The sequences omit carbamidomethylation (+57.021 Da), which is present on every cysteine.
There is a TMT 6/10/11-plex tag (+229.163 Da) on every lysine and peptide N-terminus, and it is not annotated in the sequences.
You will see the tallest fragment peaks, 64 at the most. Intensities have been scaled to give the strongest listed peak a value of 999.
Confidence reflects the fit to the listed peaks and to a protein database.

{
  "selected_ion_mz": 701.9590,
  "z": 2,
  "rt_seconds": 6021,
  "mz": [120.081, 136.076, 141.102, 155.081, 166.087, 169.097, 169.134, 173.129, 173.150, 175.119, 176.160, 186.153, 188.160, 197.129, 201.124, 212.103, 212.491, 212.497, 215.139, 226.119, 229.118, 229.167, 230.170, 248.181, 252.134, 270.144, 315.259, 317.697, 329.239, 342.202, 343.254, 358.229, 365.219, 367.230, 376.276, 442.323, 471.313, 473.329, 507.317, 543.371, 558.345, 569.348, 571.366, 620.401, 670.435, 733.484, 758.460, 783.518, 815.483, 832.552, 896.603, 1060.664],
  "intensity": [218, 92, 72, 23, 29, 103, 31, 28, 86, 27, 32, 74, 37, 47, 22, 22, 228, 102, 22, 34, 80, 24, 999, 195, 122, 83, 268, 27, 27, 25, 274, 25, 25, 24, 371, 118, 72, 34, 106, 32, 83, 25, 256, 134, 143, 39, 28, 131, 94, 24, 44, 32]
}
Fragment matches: 376.276 is y1+ +K; 507.317 is y2+ +M; 620.401 is y3+ +L; 733.484 is y4+ +L; 832.552 is y5+ +V; 1060.664 is y7+ +VE; 343.254 is b1+ +I; 442.323 is b2+ +V; 571.366 is b3+ +E; 670.435 is b4+ +V; 783.518 is b5+ +L; 896.603 is b6+ +L; 315.259 is a1+; 543.371 is a3+; 342.202 is int EVL; 230.170 is whole tag
Potential peptides: {"IVEVLLMK": "almost certain, 99%"}
PTMs: only the fixed ones | Monoisotopic mass: 1401.9035 Da | Protein match: RNA-binding motif protein, X chromosome (Rbmx, Q9WV02) | Location: 34-41 | Observed mass: 1401.903 Da

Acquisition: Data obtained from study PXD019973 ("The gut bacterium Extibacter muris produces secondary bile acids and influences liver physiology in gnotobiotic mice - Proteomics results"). Sample species: Mus musculus. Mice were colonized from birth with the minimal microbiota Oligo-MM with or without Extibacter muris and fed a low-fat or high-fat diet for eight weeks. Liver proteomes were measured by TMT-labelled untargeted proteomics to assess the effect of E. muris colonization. Conditions of this sample: material: liver. Protease for the digest: trypsin. Instrument | Q Exactive HF.